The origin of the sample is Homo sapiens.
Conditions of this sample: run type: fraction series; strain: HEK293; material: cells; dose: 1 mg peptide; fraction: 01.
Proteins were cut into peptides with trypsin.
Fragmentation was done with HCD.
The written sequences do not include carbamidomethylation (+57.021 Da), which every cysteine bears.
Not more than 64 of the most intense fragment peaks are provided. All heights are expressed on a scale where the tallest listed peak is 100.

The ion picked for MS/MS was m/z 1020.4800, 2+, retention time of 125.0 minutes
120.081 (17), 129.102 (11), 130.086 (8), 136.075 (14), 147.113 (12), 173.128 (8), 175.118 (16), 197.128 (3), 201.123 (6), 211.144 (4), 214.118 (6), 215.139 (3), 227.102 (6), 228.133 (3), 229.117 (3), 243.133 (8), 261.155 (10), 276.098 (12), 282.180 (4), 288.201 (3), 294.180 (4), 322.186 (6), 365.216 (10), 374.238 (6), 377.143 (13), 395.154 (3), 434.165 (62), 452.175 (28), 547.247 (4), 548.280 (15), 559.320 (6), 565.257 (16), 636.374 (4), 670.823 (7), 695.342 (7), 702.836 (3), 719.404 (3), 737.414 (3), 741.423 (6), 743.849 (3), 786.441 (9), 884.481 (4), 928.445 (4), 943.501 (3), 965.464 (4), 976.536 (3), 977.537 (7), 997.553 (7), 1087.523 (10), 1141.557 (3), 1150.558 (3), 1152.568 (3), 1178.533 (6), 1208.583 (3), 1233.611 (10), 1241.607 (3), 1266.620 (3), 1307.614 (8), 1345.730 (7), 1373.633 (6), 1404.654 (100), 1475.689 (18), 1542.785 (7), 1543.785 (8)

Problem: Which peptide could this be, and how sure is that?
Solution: (carb)-SYTGLAPGYTYQFPEFR
Est. probability: 0.90
Other contenders: none close

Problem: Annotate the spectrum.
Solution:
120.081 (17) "imm. F", 129.102 (11) "unknown", 130.086 (8) "unknown", 136.075 (14) "imm. Y", 147.113 (12) "unknown", 173.128 (8) "unknown", 175.118 (16) "y1", 197.128 (3) "unknown", 201.123 (6) "unknown", 211.144 (4) "unknown", 214.118 (6) "unknown", 215.139 (3) "unknown", 227.102 (6) "internal PE", 228.133 (3) "unknown", 229.117 (3) "unknown", 243.133 (8) "unknown", 261.155 (10) "unknown", 276.098 (12) "b2-H2O", 282.180 (4) "internal LAP", 288.201 (3) "unknown", 294.180 (4) "unknown", 322.186 (6) "y2", 365.216 (10) "unknown", 374.238 (6) "unknown", 377.143 (13) "b3-H2O", 395.154 (3) "b3", 434.165 (62) "b4-H2O", 452.175 (28) "b4", 547.247 (4) "b5-H2O", 548.280 (15) "y4", 559.320 (6) "unknown", 565.257 (16) "b5", 636.374 (4) "unknown", 670.823 (7) "unknown", 695.342 (7) "y5", 702.836 (3) "y11++", 719.404 (3) "unknown", 737.414 (3) "unknown", 741.423 (6) "unknown", 743.849 (3) "unknown", 786.441 (9) "unknown", 884.481 (4) "unknown", 928.445 (4) "unknown", 943.501 (3) "unknown", 965.464 (4) "unknown", 976.536 (3) "unknown", 977.537 (7) "unknown", 997.553 (7) "unknown", 1087.523 (10) "y8", 1141.557 (3) "unknown", 1150.558 (3) "unknown", 1152.568 (3) "unknown", 1178.533 (6) "unknown", 1208.583 (3) "unknown", 1233.611 (10) "unknown", 1241.607 (3) "unknown", 1266.620 (3) "unknown", 1307.614 (8) "unknown", 1345.730 (7) "unknown", 1373.633 (6) "unknown", 1404.654 (100) "y11", 1475.689 (18) "y12", 1542.785 (7) "unknown", 1543.785 (8) "unknown"